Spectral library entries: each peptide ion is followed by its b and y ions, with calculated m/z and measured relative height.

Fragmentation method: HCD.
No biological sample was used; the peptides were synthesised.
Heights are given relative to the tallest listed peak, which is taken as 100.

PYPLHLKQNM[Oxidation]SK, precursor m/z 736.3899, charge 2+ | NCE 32
- 147.113=3 (y1)
- 234.145=4 (y2)
- 261.123=29 (b2)
- 358.176=8 (b3)
- 381.180=3 (y3)
- 471.260=4 (b4)
- 495.223=5 (y4)
- 501.263=30 (y8^2)
- 557.805=7 (y9^2)
- 606.332=100 (y10^2)
- 608.319=8 (b5)
- 619.821=2 (b10^2)
- 623.282=8 (y5)
- 663.337=2 (b11^2)
- 687.864=13 (y11^2)
- 721.403=7 (b6)
- 751.377=19 (y6)
- 849.498=2 (b7)
- 864.461=17 (y7)
- 977.557=1 (b8)
- 1001.520=21 (y8)
- 1091.600=2 (b9)
- 1114.604=6 (y9)
- 1211.656=18 (y10)

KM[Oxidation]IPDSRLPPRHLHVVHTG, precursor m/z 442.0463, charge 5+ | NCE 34
- 177.087=100 (y2)
- 195.114=28 (b3^2)
- 256.645=12 (y5^2)
- 276.138=23 (b2)
- 314.146=40 (y3)
- 325.174=15 (y6^2)
- 381.716=5 (y7^2)
- 389.222=35 (b3)
- 413.214=35 (y4)
- 417.235=10 (y11^3)
- 436.580=8 (b11^3)
- 450.246=5 (y8^2)
- 454.930=3 (y12^3)
- 482.266=8 (b12^3)
- 512.283=25 (y5)
- 519.961=8 (b13^3)
- 535.974=20 (y14^3)
- 565.647=28 (b14^3)
- 574.317=10 (y15^3)
- 576.316=8 (b10^2)
- 576.823=8 (y10^2)
- 598.670=12 (b15^3)
- 601.301=70 (b5)
- 606.668=35 (y16^3)
- 631.693=8 (b16^3)
- 654.366=12 (b11^2)

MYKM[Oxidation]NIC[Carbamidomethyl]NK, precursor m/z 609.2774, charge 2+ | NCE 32
- 147.113=57 (y1)
- 261.156=50 (y2)
- 295.111=25 (b2)
- 421.186=75 (y3)
- 462.225=100 (y7^2)
- 534.270=23 (y4)
- 543.757=65 (y8^2)
- 648.313=38 (y5)
- 684.284=8 (b5)
- 795.349=70 (y6)
- 797.368=17 (b6)
- 923.444=65 (y7)
- 1071.442=10 (b8)
- 1086.507=23 (y8)